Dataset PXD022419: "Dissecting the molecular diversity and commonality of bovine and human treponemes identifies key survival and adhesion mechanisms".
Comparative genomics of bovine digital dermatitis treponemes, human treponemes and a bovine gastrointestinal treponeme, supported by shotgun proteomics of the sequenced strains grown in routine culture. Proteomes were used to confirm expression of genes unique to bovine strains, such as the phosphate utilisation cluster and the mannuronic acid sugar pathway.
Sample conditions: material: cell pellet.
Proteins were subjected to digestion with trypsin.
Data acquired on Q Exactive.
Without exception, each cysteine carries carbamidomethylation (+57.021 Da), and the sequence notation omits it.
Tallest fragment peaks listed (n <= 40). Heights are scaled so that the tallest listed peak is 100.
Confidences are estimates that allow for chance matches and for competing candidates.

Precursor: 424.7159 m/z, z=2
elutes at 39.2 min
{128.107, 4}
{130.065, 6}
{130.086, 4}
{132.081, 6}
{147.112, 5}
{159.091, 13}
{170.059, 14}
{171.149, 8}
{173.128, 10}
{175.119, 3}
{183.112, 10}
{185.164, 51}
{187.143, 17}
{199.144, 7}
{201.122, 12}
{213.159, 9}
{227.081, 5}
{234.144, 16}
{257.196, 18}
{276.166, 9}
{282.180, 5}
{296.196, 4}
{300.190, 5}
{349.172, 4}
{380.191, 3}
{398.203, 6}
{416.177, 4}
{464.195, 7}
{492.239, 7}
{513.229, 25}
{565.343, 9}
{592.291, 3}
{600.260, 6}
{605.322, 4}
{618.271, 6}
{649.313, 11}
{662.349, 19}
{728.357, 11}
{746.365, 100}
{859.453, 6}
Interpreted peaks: y(1) +R at 175.119, y(2) +T at 276.166, y(4) +SE at 492.239, y(5) +I at 605.322, y(6) +G at 662.349, Imm-W at 159.091
Putative peptide: WGISETR
How sure: very likely, 90%
Monoisotopic mass: 847.4188 Da
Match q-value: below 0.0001
From protein: DUF2259 domain-containing protein (HMPREF9195_00234, A0AA87NRG4)
Residues: 102-108
Residues the ladder does not order: S4-E5